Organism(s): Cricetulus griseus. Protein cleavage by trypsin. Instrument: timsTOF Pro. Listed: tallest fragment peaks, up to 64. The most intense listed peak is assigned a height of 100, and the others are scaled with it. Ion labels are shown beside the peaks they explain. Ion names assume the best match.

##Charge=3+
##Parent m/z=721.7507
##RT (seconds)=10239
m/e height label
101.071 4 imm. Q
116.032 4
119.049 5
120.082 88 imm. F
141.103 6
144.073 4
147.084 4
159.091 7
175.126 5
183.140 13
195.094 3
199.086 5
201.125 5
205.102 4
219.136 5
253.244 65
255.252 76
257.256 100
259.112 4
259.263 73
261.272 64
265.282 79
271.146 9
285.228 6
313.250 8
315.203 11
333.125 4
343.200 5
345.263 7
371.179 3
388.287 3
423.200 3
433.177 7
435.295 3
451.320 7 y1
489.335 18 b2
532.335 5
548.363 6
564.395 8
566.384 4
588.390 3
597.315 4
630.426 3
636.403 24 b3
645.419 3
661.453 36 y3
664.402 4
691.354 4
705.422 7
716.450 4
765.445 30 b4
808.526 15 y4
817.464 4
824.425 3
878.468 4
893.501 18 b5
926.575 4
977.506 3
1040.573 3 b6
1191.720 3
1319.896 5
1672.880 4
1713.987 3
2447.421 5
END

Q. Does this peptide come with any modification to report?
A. Yes. Modification(s): a TMTpro tag on the N-terminus and a TMTpro tag on K13.

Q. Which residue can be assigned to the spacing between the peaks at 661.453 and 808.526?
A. With a residue mass of 147.068, phenylalanine (F) matches the gap of 147.073.

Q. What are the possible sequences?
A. [TMTpro]-ALFEQFSEVFPLK[TMTpro]
Match probability: 0.99
Runners-up: n/a

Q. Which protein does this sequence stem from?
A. Transmembrane protein 35B (Tmem35b, A0A8C2L842), residues 37 to 49.

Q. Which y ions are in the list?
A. y1, y3 and y4.

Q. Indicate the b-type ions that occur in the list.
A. b2, b3, b4, b5 and b6.

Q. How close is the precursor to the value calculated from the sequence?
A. We calculate m/z 721.7497, so the error is +1.4 ppm.